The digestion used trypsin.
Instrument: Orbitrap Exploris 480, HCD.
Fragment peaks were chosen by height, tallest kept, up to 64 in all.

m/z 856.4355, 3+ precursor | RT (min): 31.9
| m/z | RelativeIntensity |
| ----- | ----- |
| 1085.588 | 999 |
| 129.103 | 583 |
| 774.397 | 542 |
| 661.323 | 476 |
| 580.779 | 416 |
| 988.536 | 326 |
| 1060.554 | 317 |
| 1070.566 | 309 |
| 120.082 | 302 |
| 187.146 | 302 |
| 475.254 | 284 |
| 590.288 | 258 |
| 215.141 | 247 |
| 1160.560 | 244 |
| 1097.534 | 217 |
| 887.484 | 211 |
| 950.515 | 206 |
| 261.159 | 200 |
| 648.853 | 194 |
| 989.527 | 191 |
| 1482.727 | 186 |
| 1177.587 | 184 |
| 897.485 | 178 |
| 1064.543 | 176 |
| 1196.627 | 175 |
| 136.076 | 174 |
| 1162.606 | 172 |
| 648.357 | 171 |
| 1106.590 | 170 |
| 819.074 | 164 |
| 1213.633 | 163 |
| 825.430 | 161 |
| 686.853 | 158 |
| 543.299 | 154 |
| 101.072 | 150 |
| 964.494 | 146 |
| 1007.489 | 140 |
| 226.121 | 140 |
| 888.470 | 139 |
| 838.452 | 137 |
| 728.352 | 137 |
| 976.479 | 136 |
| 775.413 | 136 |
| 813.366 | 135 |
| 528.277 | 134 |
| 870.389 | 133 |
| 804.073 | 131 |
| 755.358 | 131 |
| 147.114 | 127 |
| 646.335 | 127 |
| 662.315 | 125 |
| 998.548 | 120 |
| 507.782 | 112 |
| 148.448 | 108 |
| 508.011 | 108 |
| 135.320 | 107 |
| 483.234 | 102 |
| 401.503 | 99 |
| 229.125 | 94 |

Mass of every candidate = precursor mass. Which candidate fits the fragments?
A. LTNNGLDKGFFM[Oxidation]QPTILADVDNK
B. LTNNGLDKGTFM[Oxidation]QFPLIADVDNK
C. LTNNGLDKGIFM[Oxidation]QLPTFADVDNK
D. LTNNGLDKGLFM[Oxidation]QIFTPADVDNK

A
The number of matched b and y ions is 16 for A, 10 for B, 8 for C and 8 for D.

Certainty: very high
Peaks accounted for: 1085.588 (y10+), 129.103 (y1-H2O+), 774.397 (y7+), 661.323 (y6+), 988.536 (y9+), 1060.554 (b10+), 120.082 (immonium F), 187.146 (a2+), 475.254 (y4+), 590.288 (y5+), 215.141 (b2+), 887.484 (y8+), 261.159 (y2+), 989.527 (b18++), 1482.727 (b13+), 1196.627 (y11-NH3+), 1213.633 (y11+), 543.299 (y10++), 101.072 (immonium Q), 226.121 (QP internal), 838.452 (b8-H2O+), 728.352 (b7+), 147.114 (y1+), 229.125 (y4-H2O++)